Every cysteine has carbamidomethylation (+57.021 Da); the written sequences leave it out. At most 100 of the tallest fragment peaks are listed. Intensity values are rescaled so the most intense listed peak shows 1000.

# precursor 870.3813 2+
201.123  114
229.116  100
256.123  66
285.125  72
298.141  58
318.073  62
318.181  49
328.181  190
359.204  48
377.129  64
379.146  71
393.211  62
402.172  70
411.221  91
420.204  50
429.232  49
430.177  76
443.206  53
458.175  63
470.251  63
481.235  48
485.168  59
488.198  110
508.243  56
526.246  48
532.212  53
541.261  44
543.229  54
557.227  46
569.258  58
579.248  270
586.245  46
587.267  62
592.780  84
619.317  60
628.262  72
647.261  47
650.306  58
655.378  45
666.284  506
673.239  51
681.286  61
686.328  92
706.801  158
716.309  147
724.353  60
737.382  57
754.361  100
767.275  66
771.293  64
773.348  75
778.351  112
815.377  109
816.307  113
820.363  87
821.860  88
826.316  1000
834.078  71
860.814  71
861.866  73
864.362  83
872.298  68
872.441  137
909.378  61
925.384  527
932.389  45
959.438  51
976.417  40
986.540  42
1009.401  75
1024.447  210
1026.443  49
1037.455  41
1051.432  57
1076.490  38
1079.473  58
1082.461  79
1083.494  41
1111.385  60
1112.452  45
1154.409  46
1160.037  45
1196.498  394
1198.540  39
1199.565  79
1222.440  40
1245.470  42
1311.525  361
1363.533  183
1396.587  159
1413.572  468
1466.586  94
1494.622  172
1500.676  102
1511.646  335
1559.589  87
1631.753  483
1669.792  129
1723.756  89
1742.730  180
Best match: EVVTDN(deam)GVVCSCTNGK
P(correct): 0.80
Peaks accounted for:
mz,ion
201.12,a2
229.12,b2
318.18,y3
328.18,b3
411.22,b4-H2O
429.23,b4
526.25,b5-H2O
579.25,y5
647.26,y12-H2O^2
666.28,y6
706.80,y13^2
716.31,b7
815.38,b8
826.32,y7
861.87,prec-NH3^2
925.38,y8
1024.45,y9
1196.50,y11
1311.53,y12
1494.62,y14-NH3
1511.65,y14

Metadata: Taxon: Mus musculus. Enzymatic digestion was performed using trypsin. Instrument | timsTOF Pro. Processing: isotope clusters collapsed and converted to charge 1; other peaks left as measured.